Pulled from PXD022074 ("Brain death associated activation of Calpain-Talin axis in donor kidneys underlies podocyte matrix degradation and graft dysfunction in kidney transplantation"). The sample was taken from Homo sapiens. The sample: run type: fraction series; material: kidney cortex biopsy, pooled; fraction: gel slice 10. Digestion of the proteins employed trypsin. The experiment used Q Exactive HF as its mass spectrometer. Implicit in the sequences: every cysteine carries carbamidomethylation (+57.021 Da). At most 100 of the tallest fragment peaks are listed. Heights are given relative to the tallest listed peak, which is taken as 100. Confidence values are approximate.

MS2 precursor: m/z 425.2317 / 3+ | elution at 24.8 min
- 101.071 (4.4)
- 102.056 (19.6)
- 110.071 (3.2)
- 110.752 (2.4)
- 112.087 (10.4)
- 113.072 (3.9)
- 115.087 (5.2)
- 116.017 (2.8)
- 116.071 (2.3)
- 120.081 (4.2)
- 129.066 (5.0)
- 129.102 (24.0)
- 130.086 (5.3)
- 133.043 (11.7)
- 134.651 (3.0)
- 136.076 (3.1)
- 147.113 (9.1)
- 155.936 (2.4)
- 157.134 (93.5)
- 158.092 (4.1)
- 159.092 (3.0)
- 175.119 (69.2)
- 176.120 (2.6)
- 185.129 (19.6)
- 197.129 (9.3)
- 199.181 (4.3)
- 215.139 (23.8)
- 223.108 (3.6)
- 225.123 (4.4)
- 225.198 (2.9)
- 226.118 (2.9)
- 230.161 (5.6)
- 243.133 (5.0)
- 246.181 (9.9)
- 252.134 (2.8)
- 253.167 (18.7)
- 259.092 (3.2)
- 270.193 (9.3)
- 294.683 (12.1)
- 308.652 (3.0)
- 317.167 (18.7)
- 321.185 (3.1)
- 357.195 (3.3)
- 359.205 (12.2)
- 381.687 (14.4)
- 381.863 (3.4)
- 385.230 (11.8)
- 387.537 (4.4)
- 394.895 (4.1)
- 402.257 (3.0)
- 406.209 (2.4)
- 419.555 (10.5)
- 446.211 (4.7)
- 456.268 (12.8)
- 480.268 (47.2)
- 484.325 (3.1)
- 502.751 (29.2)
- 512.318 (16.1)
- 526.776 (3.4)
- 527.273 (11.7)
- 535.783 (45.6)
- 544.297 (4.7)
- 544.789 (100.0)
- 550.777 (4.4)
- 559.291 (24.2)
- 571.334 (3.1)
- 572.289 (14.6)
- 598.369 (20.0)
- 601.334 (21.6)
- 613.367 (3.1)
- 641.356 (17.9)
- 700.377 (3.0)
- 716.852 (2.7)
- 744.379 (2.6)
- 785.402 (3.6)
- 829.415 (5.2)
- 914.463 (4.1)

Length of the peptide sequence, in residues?
The peptide is 10 residues long.

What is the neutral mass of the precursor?
1272.673 Da; that is (m/z − 1.00728) times 3.

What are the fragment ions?
175.119: y1
402.257: y3
317.167: y5²⁺
381.687: y6²⁺
446.211: y7²⁺
502.751: y8²⁺
387.537: y9³⁺
270.193: b2
512.318: b4
641.356: b5
321.185: b5²⁺
158.092: y1-NH3
385.230: y3-NH3
456.268: y4-NH3
308.652: y5-NH3²⁺
572.289: y9-NH3²⁺
253.167: b2-NH3
484.325: a4
613.367: a5
419.555: p-NH3³⁺
102.056: E immonium
112.087: R-NH3 immonium
133.043: C(cam) immonium
176.120: y1+i

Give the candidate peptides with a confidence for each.
LRIEECAARR, secure